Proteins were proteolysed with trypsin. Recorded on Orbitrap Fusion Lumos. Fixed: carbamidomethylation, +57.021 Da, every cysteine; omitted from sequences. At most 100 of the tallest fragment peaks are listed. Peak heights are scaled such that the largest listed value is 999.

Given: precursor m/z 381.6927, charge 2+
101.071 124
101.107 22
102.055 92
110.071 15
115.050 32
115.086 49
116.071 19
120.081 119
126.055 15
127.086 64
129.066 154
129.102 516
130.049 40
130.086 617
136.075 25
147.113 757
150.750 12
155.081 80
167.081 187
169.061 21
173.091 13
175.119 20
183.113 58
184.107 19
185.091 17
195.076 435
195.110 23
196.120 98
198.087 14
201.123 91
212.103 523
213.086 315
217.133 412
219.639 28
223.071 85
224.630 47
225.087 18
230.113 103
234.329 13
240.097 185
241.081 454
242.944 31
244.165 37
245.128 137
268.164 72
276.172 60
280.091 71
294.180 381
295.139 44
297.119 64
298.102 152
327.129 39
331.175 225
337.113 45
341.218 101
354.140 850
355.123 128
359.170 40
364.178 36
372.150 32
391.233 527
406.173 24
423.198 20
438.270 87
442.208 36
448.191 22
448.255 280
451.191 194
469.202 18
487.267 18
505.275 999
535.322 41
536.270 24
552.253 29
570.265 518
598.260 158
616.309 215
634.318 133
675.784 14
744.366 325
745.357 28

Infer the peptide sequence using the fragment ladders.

In neutral form, the 2+ precursor at m/z 381.6927 has a mass of 761.371 Da.

y ions read from the C-terminal end; the starting point is water plus a proton (19.018):
y1 147.113: +128.095 = K
y2 294.180: +147.067 = F
y3 391.233: +97.053 = P
y4 448.255: +57.022 = G
y5 505.275: +57.020 = G
y6 634.318: +129.043 = E
From the last y ion to the intact peptide (MH+): 128.06 = Q

b series, N-terminal end first, starting from the mass of a proton (1.007):
b ion 372.150: +371.143 = a stretch that the mass alone does not identify
b ion 469.202: +97.052 = P
End of the b ladder to MH+ - H2O: 275.17 = possibly F + K

This spectrum was matched to QEGGPFK, which has a computed mass of 761.371 Da.

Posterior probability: 99%
Peak labels:
a(1): 101.07
imm K: 101.11
imm E: 102.06
internal GG: 115.05
imm F: 120.08
internal GP-CO: 127.09
y(1)-H2O: 129.10
y(1)-NH3: 130.09
y(1): 147.11
internal GP: 155.08
internal GGP: 212.10
internal PF-CO: 217.13
y(4)^2+: 224.63
a(2): 230.11
b(2)-H2O: 240.10
b(2)-NH3: 241.08
internal PF: 245.13
y(2)-H2O: 276.17
y(2): 294.18
b(3)-H2O: 297.12
b(3)-NH3: 298.10
b(4)-H2O: 354.14
b(4)-NH3: 355.12
internal GGPF: 359.17
b(4): 372.15
y(3): 391.23
y(4): 448.26
b(5)-H2O: 451.19
b(5): 469.20
y(5): 505.28
b(6)-H2O: 598.26
y(6)-H2O: 616.31
y(6): 634.32